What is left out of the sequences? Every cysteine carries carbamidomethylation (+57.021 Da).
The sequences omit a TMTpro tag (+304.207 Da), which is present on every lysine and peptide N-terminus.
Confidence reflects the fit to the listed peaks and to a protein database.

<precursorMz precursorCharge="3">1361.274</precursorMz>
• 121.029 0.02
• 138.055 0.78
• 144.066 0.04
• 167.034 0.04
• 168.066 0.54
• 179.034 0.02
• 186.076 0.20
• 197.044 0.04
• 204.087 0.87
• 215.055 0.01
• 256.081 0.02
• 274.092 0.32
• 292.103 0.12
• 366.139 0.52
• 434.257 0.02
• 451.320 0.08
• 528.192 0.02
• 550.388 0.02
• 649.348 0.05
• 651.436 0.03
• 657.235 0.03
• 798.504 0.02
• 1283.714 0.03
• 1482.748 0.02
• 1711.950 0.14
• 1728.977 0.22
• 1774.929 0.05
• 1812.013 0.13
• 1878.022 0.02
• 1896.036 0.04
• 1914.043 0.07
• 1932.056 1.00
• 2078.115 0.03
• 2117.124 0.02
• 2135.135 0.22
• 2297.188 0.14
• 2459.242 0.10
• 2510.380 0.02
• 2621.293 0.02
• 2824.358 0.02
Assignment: ENTPAN(HexNAc4Hex5Fuc1NeuAc2)FTVK with an M+2 precursor (fairly confident)
Calculated monoisotopic mass: 4078.8007 Da
Share of listed intensity explained: 89%
Backbone bonds with an ion: 6 of 9
Source protein: Platelet endothelial cell adhesion molecule (PECAM1, A0A9F2QZG0)
Fragment assignments: Y1 (1932.056), HexNAc oxonium (204.087), HexNAc fragment oxonium (138.055), HexNAc-2H2O oxonium (168.066), HexHexNAc oxonium (366.139), NeuAc-H2O oxonium (274.092), Y2 (2135.135), Y0 (1728.977), HexNAc-H2O oxonium (186.076), Y3 (2297.188), NeuAc oxonium (292.103), Y4 (2459.242), y1 (451.320), b3 (649.348), HexNAc fragment oxonium (144.066), HexHexNAcNeuAc oxonium (657.235), Y1+Fuc (2078.115), y3 (651.436), Y5 (2621.293), Hex2HexNAc oxonium (528.192), y2 (550.388), y4 (798.504), b1 (434.257)

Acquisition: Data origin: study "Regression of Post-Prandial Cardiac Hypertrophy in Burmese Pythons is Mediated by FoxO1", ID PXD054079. The sample is from Python bivittatus. Peptides were generated by digestion with trypsin. The instrument was Q Exactive HF-X. Fragment peaks have been charge-reduced to 1+ wherever their charge could be determined.